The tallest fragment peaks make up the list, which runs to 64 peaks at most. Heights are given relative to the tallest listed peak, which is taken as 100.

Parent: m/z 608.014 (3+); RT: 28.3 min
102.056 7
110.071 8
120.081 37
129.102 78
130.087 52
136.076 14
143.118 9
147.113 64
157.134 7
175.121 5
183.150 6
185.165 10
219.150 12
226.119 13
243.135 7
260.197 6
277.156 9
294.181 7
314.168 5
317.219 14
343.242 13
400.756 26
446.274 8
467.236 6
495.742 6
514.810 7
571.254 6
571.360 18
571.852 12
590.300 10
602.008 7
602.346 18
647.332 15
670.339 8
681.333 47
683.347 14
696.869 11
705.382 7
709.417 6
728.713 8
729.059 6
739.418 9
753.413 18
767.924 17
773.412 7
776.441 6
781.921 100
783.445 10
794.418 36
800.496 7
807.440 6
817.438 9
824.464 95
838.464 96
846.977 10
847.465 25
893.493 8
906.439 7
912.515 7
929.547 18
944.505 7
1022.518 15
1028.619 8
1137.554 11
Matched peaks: 147.113 -> y1; 260.197 -> y2; 317.219 -> y3; 343.242 -> y6²⁺; 800.496 -> y7; 400.756 -> y7²⁺; 929.547 -> y8; 1028.619 -> y9; 514.810 -> y9²⁺; 571.360 -> y10²⁺; 467.236 -> b5; 681.333 -> b7; 794.418 -> b8; 893.493 -> b9; 1022.518 -> b10; 1137.554 -> b11; 647.332 -> b12²⁺; 696.869 -> b13²⁺; 753.413 -> b14²⁺; 781.921 -> b15²⁺; 838.464 -> b16²⁺; 129.102 -> y1-H2O; 130.087 -> y1-NH3; 912.515 -> y8-NH3; 776.441 -> y14-NH3²⁺; 773.412 -> b15-NH3²⁺; 226.119 -> a3; 602.008 -> p-H2O³⁺; 602.346 -> p-NH3³⁺; 102.056 -> imm(E)
Matches:
* N(-nh3)GVGRVDIVEDRVLGLK [55%]

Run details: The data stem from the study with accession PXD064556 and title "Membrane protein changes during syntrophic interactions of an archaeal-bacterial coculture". The study's record names Nitratidesulfovibrio vulgaris str. Hildenborough and Methanococcus maripaludis S2. Experimental condition: treatment: monoculture; material: whole cells; medium: CCMA medium, anaerobic, 37 °C; time: stationary phase. The digestion used trypsin. Fragmentation was carried out by HCD, with Orbitrap Exploris 480 as the instrument.